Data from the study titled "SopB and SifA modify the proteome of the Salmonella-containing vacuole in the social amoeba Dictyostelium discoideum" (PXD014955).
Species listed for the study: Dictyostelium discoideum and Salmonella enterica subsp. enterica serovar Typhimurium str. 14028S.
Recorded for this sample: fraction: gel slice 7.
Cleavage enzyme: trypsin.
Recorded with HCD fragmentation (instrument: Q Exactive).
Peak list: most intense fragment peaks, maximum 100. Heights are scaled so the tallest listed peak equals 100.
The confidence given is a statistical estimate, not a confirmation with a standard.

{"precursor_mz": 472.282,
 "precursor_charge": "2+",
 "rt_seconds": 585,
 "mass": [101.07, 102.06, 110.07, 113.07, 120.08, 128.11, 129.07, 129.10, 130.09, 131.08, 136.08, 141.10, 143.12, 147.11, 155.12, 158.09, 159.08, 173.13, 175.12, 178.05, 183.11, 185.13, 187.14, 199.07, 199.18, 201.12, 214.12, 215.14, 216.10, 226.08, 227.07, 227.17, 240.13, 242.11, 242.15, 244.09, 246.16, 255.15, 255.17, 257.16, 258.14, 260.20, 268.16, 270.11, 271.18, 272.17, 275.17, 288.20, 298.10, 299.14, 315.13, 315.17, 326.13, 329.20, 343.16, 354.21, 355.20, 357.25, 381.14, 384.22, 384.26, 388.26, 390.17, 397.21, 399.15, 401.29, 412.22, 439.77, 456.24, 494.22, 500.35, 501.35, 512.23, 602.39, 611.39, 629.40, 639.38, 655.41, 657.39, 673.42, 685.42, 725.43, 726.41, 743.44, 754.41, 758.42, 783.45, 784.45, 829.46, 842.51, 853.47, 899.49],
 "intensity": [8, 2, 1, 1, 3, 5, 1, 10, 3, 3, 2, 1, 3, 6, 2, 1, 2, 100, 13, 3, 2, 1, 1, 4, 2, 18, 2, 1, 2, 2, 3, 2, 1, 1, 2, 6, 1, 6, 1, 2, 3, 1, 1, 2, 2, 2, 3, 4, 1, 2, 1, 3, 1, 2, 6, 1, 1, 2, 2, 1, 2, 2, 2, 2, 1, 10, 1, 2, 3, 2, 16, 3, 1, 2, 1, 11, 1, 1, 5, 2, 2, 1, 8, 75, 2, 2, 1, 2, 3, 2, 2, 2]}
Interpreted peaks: 175.12 = y1 +R | 288.20 = y2 +I | 401.29 = y3 +L | 500.35 = y4 +V | 629.40 = y5 +E | 743.44 = y6 +N | 842.51 = y7 +V | 201.12 = b2 +TV | 315.17 = b3 +N | 158.09 = y1-17 | 271.18 = y2-17 | 611.39 = y5-18 | 725.43 = y6-18 | 726.41 = y6-17 | 183.11 = b2-18 | 173.13 = a2 | 199.18 = int(LI-28) | 214.12 = int(VN) | 216.10 = int(NE-28) | 226.08 = int(NE-18) | 227.17 = int(LI) | 244.09 = int(NE) | 343.16 = int(VNE) | 456.24 = int(NEVL) | 102.06 = imm(E)
Candidates:
1. TVNEVLIR [almost certain]
Modified residues: none
Elemental formula: C41H74N12O13
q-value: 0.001
Source protein: CYFIP-related Rac1 interactor homolog (cyri, Q8T2H0)
Position in protein: 36-43
Species: Dictyostelium discoideum
Residues whose order the peaks leave open: none